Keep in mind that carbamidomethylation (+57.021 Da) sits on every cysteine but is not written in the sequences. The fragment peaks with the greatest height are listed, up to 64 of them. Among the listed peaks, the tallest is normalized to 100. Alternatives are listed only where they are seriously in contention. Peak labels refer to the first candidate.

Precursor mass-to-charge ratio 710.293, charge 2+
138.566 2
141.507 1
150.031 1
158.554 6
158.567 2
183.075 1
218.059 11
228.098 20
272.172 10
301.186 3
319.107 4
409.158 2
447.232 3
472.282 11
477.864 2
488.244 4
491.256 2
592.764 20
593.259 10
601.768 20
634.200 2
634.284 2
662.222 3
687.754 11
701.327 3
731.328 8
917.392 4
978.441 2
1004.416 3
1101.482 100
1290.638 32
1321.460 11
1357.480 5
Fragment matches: 272.172 [y2 +PR]; 488.244 [y4 +SE]; 731.328 [y7 +GAD]; 917.392 [y9 +GE]; 1004.416 [y10 +S]; 1101.482 [y11 +P]; 601.768 [y12++ +T]; 218.059 [b2 +GC]; 319.107 [b3 +T]; 592.764 [y12-H2O++]; 593.259 [y12-NH3++]
Leading candidate: GCTPSGEGADSEPR
Conf.: 0.99
Modifications: only the fixed ones
Chemical formula: C54H86N18O25S
Theoretical neutral mass: 1418.5732 Da
Explained intensity: 61%
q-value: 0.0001
Source protein: G-patch domain and KOW motifs-containing protein (GPKOW, Q92917)
Residues: 136-149
Protein's organism: Homo sapiens
Precursor neutral mass: 1418.571 Da
Order not fixed by the main ion series: G1-C2, G6-E7, G8-D10, S11-E12, P13-R14

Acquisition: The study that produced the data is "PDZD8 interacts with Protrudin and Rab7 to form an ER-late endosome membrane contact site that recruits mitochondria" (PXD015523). The sample analysed here came from Homo sapiens. Recorded for this sample: strain: HCT116; material: cells; treatment: DSP crosslinking; extract: immunoprecipitation, on-bead tryptic digest. enzyme=trypsin. MS used: Q Exactive Plus. Fragment m/z values are singly charged equivalents where a charge could be assigned, and as recorded otherwise.